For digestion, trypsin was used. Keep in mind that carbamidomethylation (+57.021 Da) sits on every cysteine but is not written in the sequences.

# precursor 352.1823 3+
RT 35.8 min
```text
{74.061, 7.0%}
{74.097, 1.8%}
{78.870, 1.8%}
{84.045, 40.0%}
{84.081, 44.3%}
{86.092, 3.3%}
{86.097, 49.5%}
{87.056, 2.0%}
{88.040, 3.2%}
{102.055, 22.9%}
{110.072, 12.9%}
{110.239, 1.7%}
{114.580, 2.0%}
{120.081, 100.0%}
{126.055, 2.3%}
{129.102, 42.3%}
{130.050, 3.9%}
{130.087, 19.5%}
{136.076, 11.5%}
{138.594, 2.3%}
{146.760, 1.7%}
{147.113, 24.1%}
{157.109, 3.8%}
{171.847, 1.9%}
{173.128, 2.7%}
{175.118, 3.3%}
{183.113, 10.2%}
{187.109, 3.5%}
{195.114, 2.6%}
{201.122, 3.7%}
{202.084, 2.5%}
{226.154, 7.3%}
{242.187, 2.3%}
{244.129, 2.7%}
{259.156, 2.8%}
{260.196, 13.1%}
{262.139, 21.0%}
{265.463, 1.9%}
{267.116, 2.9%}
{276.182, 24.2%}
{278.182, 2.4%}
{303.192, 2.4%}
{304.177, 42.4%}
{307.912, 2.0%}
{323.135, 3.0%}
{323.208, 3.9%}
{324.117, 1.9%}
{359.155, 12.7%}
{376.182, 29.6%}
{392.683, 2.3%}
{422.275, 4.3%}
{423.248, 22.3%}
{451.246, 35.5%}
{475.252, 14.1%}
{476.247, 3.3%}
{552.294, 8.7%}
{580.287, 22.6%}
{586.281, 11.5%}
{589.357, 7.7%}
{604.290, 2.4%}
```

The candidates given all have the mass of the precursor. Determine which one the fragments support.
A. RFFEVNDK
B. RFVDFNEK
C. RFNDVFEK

Option A.

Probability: 0.99
Marked peaks:
mz,ion
147.11,y(1)
74.06,y(1)++
262.14,y(2)
376.18,y(3)
475.25,y(4)
604.29,y(5)
304.18,b(2)
451.25,b(3)
580.29,b(4)
129.10,y(1)-H2O
130.09,y(1)-NH3
244.13,y(2)-H2O
359.16,y(3)-NH3
586.28,y(5)-H2O
276.18,a(2)
423.25,a(3)
552.29,a(4)
84.05,immonium E-H2O
84.08,immonium K-NH3
87.06,immonium N
88.04,immonium D
102.06,immonium E
120.08,immonium F